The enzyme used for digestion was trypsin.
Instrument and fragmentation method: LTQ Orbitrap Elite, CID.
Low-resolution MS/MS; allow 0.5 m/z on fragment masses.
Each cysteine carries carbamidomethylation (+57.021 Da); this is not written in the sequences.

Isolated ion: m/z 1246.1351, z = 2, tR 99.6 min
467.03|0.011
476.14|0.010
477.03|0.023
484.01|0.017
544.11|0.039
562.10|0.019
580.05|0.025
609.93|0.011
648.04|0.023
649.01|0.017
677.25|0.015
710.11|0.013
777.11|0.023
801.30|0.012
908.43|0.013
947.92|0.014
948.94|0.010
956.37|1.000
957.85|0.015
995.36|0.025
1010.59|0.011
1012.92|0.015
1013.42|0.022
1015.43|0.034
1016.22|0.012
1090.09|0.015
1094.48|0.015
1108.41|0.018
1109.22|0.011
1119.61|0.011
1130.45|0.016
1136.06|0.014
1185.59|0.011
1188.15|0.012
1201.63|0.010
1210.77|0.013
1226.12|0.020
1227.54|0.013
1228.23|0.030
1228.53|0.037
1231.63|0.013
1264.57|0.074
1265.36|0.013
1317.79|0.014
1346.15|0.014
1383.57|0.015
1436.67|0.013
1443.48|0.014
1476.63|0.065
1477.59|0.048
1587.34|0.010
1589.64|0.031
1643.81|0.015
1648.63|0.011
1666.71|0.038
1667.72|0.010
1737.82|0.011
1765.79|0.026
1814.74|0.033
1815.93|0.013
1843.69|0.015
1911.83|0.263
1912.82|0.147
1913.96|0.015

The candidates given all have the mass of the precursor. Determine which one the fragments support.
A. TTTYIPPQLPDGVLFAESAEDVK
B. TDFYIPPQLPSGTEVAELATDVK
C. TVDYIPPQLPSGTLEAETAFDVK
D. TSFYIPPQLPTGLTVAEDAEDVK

A; TTTYIPPQLPDGVLFAESAEDVK. b and y ions matched to peaks: 21 for A, 0 for B, 1 for C and 1 for D.

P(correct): 99%
Marked peaks: {"y6": 648.04, "y7 +E": 777.11, "y9 +FA": 995.36, "y12 +GVL": 1264.57, "y14 +PD": 1476.63, "y15 +L": 1589.64, "y17 +PQ": 1814.74, "y18 +P": 1911.83, "y18++": 956.37, "y19++ +I": 1013.42, "b5": 580.05, "b9": 1015.43, "b11 +PD": 1227.54, "y5-NH3": 544.11, "y14 isotope": 1477.59, "y17 isotope": 1815.93}